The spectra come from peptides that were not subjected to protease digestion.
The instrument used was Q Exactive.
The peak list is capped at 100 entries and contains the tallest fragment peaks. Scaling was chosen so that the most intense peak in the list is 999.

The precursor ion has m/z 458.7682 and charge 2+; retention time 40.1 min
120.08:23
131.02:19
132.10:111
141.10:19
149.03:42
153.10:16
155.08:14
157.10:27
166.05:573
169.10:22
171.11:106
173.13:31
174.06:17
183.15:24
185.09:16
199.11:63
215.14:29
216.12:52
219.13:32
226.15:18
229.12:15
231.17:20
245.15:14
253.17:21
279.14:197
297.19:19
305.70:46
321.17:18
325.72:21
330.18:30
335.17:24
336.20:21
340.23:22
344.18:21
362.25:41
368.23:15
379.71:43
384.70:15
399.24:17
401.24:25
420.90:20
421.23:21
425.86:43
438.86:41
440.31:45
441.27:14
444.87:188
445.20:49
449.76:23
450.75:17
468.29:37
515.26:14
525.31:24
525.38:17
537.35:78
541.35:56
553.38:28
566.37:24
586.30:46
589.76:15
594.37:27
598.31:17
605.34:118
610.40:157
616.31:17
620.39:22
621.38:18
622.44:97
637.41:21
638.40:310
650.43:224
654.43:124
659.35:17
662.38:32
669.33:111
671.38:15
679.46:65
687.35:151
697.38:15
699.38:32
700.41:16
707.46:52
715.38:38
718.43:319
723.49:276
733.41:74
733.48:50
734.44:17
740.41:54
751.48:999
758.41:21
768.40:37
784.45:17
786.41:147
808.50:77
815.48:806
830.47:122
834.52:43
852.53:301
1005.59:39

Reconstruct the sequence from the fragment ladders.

Taking the precursor at m/z 458.7682 with its charge of 2+, we get a neutral mass of 915.522 Da.

y-ion series, C-terminus onward, starting at 19.018 (water plus a proton):
y1 166.05: +147.03 = M(+15.99)
y2 279.14: +113.09 = L/I
y(n) 605.34: +326.20 = a gap, not read here
y(n) 718.43: +113.09 = L/I
y(n) 815.48: +97.05 = P
The whole peptide (MH+) lies 101.05 above the last y ion, matching T

b-ion series, N-terminus onward, starting at 1.007 (a proton):
b2 199.11: +198.10 = a gap that fits P + T (order open)
b4 468.29: +269.18 = a gap that fits L/I + R (order open)
b5 525.31: +57.02 = G
b6 638.40: +113.09 = L/I
b7 751.48: +113.08 = L/I
Whole peptide (MH+, less water) minus the last b ion: 147.04 = M(+15.99)

b 468.29 plus y 605.34 differs from the neutral mass plus two protons by 156.09 = R

The match is the peptide TPIRGLLM(ox). Its calculated mass is 915.521 Da. Note that the steps do not separate L from I.

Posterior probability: 0.99
Assigned peaks: y1 at 166.05 | a2 at 171.11 | b2 at 199.11 | y2-CH4SO at 215.14 | y2 at 279.14 | precursor-H2O++ at 449.76 | b4 at 468.29 | b5 at 525.31 | int. PIRGL at 537.35 | y5-CH4SO at 541.35 | y5 at 605.34 | a6 at 610.40 | b6-H2O at 620.39 | b6 at 638.40 | int. PIRGLL at 650.43 | y6-CH4SO at 654.43 | y6 at 718.43 | a7 at 723.49 | b7-H2O at 733.48 | b7 at 751.48 | y7 at 815.48